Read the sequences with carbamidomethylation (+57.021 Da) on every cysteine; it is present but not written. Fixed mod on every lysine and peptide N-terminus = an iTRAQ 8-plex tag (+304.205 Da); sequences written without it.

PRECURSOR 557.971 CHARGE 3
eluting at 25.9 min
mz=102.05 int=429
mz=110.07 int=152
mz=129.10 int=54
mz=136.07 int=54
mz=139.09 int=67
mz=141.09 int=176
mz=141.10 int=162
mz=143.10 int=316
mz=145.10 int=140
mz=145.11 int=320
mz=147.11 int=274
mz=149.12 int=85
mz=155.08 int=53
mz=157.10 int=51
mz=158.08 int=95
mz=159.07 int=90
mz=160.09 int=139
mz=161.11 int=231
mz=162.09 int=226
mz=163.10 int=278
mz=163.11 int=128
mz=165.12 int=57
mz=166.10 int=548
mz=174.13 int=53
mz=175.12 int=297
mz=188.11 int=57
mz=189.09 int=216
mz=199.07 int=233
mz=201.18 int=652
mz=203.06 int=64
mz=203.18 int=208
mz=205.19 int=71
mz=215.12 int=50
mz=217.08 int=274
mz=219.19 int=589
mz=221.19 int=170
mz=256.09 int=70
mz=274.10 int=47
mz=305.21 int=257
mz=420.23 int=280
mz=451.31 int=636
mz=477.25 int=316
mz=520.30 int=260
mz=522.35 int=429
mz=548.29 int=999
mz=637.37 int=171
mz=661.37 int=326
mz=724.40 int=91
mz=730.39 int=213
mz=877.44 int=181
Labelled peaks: 451.31: y1 +K | 522.35: y2 +A | 637.37: y3 +D | 724.40: y4 +S | 420.23: b1 +D | 477.25: b2 +G | 548.29: b3 +A | 661.37: b4 +I | 877.44: b6 +SE | 730.39: b5-H2O | 520.30: a3 | 102.05: Imm-E | 305.21: cleaved tag
Peptide call: DGAISEASDAK (99%)
Modified residues: only the fixed ones | Calculated monoisotopic mass: 1670.8937 Da | Bonds covered: 9 of 10 | Protein match: ATP synthase subunit alpha, mitochondrial (blw, P35381) | Protein positions: 528-538 | Protein's organism: Drosophila melanogaster | Observed mass: 1670.891 Da

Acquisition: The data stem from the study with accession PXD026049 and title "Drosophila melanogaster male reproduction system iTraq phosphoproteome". Organism of origin: Drosophila melanogaster. Conditions of this sample: material: male reproductive system (testis, accessory gland, ejaculatory duct, ejaculatory bulb); extract: TiO2 phosphopeptide enrichment; mixed conditions: Wolbachia wMel-infected and uninfected males, 3 replicates each. The proteins were cleaved with trypsin. Spectra were recorded on Q Exactive HF using HCD fragmentation.